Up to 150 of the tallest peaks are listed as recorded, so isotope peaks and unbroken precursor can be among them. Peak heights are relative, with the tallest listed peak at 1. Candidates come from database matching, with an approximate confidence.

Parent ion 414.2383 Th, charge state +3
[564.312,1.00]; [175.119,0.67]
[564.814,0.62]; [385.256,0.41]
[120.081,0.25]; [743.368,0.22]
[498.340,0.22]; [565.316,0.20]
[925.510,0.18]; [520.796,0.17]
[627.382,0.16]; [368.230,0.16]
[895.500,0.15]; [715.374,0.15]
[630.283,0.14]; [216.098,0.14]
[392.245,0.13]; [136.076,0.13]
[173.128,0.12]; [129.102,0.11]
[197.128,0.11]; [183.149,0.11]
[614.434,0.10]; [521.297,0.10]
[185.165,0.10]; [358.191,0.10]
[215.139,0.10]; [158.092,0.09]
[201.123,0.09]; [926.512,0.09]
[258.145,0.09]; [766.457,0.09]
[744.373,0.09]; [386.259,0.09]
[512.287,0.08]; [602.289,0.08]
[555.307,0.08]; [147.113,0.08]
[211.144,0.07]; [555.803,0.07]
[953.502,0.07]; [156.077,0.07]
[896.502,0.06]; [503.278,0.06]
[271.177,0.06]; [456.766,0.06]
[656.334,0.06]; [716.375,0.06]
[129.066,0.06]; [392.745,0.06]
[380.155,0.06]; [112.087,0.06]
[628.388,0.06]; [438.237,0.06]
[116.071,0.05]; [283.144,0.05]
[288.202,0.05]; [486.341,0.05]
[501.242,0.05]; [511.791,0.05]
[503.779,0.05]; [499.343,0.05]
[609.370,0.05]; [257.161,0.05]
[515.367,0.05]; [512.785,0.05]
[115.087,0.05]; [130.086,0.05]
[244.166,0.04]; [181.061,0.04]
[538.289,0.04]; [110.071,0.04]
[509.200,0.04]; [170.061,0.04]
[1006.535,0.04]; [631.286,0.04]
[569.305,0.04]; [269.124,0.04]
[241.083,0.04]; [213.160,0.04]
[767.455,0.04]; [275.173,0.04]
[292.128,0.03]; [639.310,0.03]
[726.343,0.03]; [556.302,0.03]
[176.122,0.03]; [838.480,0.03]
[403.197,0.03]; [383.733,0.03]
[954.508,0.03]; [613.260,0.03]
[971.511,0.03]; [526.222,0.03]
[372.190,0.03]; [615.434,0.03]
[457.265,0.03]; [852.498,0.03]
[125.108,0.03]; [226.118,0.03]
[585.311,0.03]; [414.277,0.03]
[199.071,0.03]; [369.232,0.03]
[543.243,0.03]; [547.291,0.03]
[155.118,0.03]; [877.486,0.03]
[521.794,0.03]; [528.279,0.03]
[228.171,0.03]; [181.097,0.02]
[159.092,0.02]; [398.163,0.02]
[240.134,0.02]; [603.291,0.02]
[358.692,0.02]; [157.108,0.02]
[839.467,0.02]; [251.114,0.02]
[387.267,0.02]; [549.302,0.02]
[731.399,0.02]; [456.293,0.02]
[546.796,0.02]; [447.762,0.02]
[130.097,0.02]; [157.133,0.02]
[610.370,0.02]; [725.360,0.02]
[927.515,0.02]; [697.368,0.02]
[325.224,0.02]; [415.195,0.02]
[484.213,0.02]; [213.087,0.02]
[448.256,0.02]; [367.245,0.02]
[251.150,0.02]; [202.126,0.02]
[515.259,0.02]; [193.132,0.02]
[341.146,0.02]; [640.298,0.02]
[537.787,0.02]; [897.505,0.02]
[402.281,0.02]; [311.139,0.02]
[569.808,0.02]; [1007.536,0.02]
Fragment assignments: 175.119 -> y1; 288.202 -> y2; 385.256 -> y3; 193.132 -> y3(2+); 498.340 -> y4; 627.382 -> y5; 392.245 -> y6(2+); 456.766 -> y7(2+); 520.796 -> y8(2+); 564.312 -> y9(2+); 201.123 -> b2; 743.368 -> b6; 372.190 -> b6(2+); 953.502 -> b8; 157.108 -> y1-H2O; 158.092 -> y1-NH3; 271.177 -> y2-NH3; 367.245 -> y3-H2O; 368.230 -> y3-NH3; 609.370 -> y5-H2O; 766.457 -> y6-NH3; 383.733 -> y6-NH3(2+); 895.500 -> y7-NH3; 447.762 -> y7-H2O(2+); 448.256 -> y7-NH3(2+); 511.791 -> y8-H2O(2+); 512.287 -> y8-NH3(2+); 555.307 -> y9-H2O(2+); 725.360 -> b6-H2O; 726.343 -> b6-NH3; 173.128 -> a2; 715.374 -> a6; 925.510 -> a8; 183.149 -> int LP-CO; 211.144 -> int LP; 216.098 -> int SQ; 415.195 -> int ERE; 501.242 -> int SQER; 528.279 -> int EREL; 112.087 -> imm. R-NH3; 176.122 -> y1 13C; 202.126 -> b2 13C; 369.232 -> y3-NH3 13C; 386.259 -> y3 13C; 392.745 -> y6(2+) 13C; 457.265 -> y7(2+) 13C; 499.343 -> y4 13C; 512.785 -> y8-NH3(2+) 13C; 521.297 -> y8(2+) 13C; 521.794 -> y8(2+) 13C2; 564.814 -> y9(2+) 13C; 565.316 -> y9(2+) 13C2; 610.370 -> y5-H2O 13C; 628.388 -> y5 13C; 716.375 -> a6 13C; 744.373 -> b6 13C; 767.455 -> y6-NH3 13C; 896.502 -> y7-NH3 13C; 897.505 -> y7-NH3 13C2; 926.512 -> a8 13C; 927.515 -> a8 13C2; 954.508 -> b8 13C
Call: LSQERELPLR (very strong)
Formula: C53H93N17O17
Mass error: -0.4 ppm
Explained intensity: 64%
Residues whose order the peaks leave open: none

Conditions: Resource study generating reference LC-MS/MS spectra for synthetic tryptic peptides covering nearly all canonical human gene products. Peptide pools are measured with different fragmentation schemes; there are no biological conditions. Sample conditions: run type: standard. Ion dissociation was performed by HCD. Origin: chemical peptide synthesis.